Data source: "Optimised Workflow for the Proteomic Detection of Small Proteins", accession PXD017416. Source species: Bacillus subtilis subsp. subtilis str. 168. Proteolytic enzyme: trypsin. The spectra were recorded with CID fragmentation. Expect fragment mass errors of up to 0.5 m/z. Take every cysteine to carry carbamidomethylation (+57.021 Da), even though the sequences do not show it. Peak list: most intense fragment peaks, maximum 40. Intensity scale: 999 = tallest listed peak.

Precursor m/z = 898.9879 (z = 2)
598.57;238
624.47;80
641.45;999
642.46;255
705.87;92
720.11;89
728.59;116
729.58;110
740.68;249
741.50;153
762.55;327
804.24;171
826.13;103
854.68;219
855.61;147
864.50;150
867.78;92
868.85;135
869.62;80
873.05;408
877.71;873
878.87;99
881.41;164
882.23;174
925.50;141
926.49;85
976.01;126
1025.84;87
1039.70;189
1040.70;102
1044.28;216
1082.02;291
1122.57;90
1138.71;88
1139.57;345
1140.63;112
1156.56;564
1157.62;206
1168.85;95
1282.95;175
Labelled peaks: y5 at 641.45; y6 +V at 740.68; y7 +N at 854.68; y9 +NA at 1039.70; y10 +E at 1168.85; y11 +N at 1282.95; y12(2+) +Q at 705.87; y13(2+) +L at 762.55; b10 at 1156.56; y5-17 at 624.47; b10-18 at 1138.71; b10-17 at 1139.57; b8-18 or y8 at 925.50; y5+i at 642.46; y7+i at 855.61; y9+i at 1040.70; b10-17+i at 1140.63; b10+i at 1157.62
Likeliest peptide: SWLQNENANVPK(carb)ILK
Assignment confidence: 65%
Not ruled out: SWLQNENANVPKILK(carb) 20%
Same sequence; the site is what is uncertain.
Taxon: Bacillus subtilis